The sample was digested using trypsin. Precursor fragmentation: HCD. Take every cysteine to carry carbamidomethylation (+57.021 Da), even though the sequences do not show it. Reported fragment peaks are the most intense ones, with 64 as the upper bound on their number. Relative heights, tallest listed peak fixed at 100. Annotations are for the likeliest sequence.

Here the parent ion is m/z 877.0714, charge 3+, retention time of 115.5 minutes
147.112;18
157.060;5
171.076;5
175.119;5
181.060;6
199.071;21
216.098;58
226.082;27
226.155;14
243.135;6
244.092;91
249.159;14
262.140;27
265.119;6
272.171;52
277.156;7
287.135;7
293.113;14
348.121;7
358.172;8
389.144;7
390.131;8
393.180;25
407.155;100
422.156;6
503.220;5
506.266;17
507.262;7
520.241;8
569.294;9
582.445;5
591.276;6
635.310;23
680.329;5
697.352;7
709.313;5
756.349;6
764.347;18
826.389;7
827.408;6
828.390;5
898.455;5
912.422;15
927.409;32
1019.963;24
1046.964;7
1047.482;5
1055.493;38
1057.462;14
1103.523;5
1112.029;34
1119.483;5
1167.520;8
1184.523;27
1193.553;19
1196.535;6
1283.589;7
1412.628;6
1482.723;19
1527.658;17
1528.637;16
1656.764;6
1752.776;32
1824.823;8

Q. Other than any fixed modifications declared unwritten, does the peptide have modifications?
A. No modifications to list.

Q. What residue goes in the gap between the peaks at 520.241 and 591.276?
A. Between the peaks lies a gap of 71.035, matching alanine (A), for which the residue mass is 71.037.

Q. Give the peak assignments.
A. 147.112 y1; 216.098 a2; 226.082 b2-H2O; 226.155 PK internal; 243.135 EL internal; 244.092 b2; 249.159 YL-CO internal; 262.140 y2; 265.119 EY-CO internal; 277.156 YL internal; 287.135 ASQ internal; 293.113 EY internal; 358.172 ASQA internal; 389.144 b3-H2O; 390.131 b3-NH3; 393.180 y3; 407.155 b3; 422.156 EYE internal; 503.220 b4-NH3; 506.266 y4; 520.241 b4; 569.294 PKDEV internal; 591.276 b5; 635.310 y5; 697.352 PKDEVQ internal; 764.347 y6; 828.390 y13²⁺; 912.422 y15²⁺; 927.409 y7; 1019.963 y17²⁺; 1046.964 y18-NH3²⁺; 1055.493 y18²⁺; 1103.523 y19-NH3²⁺; 1112.029 y19²⁺; 1184.523 y9; 1193.553 y20²⁺; 1283.589 y10; 1412.628 y11; 1527.658 y12; 1752.776 y14

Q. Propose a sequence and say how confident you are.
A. NEYLASQAPKDEVQEYEELMDK, secure, 99%

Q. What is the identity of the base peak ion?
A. For m/z 407.155, the assignment is b3: the first 3 residues (NEY), charge 1+.

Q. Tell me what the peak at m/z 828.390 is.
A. The annotation at m/z 828.390 is y13²⁺, which stands for the last 13 residues (KDEVQEYEELMDK), charge 2+.